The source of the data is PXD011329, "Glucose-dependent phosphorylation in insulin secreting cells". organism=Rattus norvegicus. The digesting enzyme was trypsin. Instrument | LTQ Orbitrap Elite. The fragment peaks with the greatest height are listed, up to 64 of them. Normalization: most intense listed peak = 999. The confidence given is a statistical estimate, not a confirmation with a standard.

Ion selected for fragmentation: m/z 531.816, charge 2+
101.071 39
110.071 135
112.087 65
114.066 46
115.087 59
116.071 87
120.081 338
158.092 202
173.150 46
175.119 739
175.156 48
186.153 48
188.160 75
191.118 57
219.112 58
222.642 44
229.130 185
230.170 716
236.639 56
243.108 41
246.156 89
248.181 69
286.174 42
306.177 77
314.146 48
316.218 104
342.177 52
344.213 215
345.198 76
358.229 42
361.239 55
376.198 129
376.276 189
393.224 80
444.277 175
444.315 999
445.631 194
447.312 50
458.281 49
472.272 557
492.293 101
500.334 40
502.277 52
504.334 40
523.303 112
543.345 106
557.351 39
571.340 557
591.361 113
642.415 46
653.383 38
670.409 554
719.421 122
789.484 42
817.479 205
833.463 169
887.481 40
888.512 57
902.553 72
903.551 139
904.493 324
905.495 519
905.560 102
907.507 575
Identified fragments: {"175.12": "y1+", "246.16": "y2+", "393.22": "y3+", "492.29": "y4+", "591.36": "y5+", "719.42": "y6+", "344.21": "b1+", "472.27": "b2+", "571.34": "b3+", "670.41": "b4+", "817.48": "b5+", "888.51": "b6+", "158.09": "y1-NH3+", "229.13": "y2-NH3+", "376.20": "y3-NH3+", "653.38": "b4-NH3+", "316.22": "a1+", "444.28": "a2+", "543.35": "a3+", "642.42": "a4+", "789.48": "a5+", "523.30": "prec-NH3++", "191.12": "internal FA-CO", "219.11": "internal FA", "101.07": "Q immonium", "112.09": "R-NH3 immonium", "120.08": "F immonium", "230.17": "intact tag"}
Suggested sequence: [+229.1629]-NQVVFAR
Probability correct: 99%
Modifications: a TMT 6/10/11-plex tag on the N-terminus; Elemental formula: C45[13C]4H80N13[15N]O12; Theoretical neutral mass: 1061.6185 Da; Protein: Endoplasmic reticulum resident protein 44 (Erp44, A6KJF6); Location: 83-89; Observed mass: 1061.617 Da; Order not shown by the fragments: none